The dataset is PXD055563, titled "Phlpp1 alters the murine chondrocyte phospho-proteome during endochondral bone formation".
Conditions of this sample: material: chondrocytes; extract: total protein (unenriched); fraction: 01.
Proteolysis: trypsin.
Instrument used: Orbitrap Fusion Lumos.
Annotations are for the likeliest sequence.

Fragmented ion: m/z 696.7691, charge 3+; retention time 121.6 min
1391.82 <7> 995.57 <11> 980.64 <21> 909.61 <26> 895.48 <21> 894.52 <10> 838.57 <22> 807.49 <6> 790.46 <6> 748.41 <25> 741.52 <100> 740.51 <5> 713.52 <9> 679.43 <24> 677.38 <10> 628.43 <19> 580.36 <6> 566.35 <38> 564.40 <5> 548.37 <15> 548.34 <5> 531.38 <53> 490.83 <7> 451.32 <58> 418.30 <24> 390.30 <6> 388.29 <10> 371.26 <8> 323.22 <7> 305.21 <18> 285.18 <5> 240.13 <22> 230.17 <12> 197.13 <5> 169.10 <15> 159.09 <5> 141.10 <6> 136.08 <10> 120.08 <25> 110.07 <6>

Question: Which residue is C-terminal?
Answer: Residue: lysine (K).

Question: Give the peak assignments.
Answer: internal PA-CO (141.10) | internal PA (169.10) | internal PAA (240.13) | whole tag (305.21) | a1 (390.30) | b1 (418.30) | y1 (451.32) | b2 (531.38) | y2-H2O (548.34) | y2 (566.35) | b3 (628.43) | y3 (679.43) | a4 (713.52) | b4 (741.52) | y4-NH3 (790.46) | y4 (807.49) | b5 (838.57) | y5 (894.52) | b6 (909.61) | b7 (980.64) | y6 (995.57)

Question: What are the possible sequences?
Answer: {"[+304.2071]-LLPLPAAITSQLDK[+304.2071]": "99%"}